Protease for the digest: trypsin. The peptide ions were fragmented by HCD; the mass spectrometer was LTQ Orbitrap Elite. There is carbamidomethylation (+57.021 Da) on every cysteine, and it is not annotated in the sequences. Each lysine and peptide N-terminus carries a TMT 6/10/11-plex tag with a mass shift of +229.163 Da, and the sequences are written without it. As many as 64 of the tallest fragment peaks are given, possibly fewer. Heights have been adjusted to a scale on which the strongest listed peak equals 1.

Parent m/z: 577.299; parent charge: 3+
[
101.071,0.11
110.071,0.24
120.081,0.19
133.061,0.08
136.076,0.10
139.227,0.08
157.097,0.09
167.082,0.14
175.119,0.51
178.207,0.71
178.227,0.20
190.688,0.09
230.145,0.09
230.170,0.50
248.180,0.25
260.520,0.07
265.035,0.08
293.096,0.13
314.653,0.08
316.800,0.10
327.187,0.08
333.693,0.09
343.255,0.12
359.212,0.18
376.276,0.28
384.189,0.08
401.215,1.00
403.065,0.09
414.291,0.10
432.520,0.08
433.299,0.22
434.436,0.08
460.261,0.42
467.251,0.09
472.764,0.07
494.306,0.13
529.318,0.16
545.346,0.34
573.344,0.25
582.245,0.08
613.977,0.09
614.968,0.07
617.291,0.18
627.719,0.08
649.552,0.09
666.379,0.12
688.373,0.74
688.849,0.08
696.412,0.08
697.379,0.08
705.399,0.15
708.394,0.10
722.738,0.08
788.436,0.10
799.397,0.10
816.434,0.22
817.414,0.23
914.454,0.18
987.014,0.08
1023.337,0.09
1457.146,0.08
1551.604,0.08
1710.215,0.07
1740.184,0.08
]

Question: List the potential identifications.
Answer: ETLDQPSLTDPER
Est. probability: 0.99

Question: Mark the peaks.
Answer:
  101.071 Q immonium
  175.119 y1
  230.170 whole tag
  359.212 b1
  384.189 y3-NH3
  401.215 y3
  460.261 b2
  545.346 a3
  573.344 b3
  617.291 y5
  688.373 b4
  788.436 a5
  799.397 b5-NH3
  816.434 b5
  817.414 y7
  914.454 y8

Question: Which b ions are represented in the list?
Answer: b1, b2, b3, b4 and b5.

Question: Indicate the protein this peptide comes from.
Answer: Transmembrane protein 143 (Tmem143, Q8VD26), residues 131 to 143.